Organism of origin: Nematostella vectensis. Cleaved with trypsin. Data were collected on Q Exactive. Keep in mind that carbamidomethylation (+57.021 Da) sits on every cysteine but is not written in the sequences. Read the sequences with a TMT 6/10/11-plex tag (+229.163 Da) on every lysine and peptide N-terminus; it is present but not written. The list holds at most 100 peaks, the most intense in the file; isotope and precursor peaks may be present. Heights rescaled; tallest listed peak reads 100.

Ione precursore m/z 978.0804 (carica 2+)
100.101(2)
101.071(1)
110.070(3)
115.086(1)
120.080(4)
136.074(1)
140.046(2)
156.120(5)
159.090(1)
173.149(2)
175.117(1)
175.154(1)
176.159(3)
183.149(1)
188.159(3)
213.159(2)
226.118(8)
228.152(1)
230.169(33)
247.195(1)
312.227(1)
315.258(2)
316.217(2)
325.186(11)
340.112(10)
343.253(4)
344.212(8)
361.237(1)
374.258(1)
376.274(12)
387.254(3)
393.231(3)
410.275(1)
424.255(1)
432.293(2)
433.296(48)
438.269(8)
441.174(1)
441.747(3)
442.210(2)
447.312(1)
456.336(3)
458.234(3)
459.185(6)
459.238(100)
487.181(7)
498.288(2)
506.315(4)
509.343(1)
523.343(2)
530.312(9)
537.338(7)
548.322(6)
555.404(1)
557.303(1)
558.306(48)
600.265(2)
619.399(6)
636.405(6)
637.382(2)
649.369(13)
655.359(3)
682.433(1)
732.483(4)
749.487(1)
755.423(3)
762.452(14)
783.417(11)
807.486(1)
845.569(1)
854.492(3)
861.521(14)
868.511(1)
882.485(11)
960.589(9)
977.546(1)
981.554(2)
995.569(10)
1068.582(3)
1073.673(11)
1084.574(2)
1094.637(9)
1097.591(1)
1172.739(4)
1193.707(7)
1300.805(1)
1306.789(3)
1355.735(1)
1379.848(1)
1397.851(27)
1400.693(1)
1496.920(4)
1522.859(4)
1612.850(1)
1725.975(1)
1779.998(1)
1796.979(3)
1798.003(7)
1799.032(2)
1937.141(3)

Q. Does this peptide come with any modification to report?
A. No, none.

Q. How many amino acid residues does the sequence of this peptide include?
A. Peptide length = 14 residues.

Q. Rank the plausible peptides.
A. NDVPQVLVVITDGK (99%)

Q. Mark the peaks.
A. 376.274 y1 +K; 433.296 y2 +G; 548.322 y3 +D; 649.369 y4 +T; 762.452 y5 +I; 861.521 y6 +V; 960.589 y7 +V; 1073.673 y8 +L; 537.338 y8++; 1172.739 y9 +V; 1300.805 y10 +Q; 1397.851 y11 +P; 1496.920 y12 +V; 344.212 b1 +N; 459.238 b2 +D; 558.306 b3 +V; 655.359 b4 +P; 783.417 b5 +Q; 882.485 b6 +V; 995.569 b7 +L; 1094.637 b8 +V; 1193.707 b9 +V; 1306.789 b10 +I; 1522.859 b12 +TD; 1379.848 y11-H2O; 442.210 b2-NH3; 316.217 a1; 530.312 a3; 755.423 a5; 854.492 a6; 213.159 internal-VL; 226.118 internal-PQ; 312.227 internal-VLV; 325.186 internal-VPQ; 424.255 internal-VPQV; 438.269 internal-PQVL; 636.405 internal-PQVLVV; 101.071 Imm-Q; 230.169 cleaved tag

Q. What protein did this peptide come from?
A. VWFA domain-containing protein (NEMVEDRAFT_v1g209854, A7SBT5), residues 274 to 287.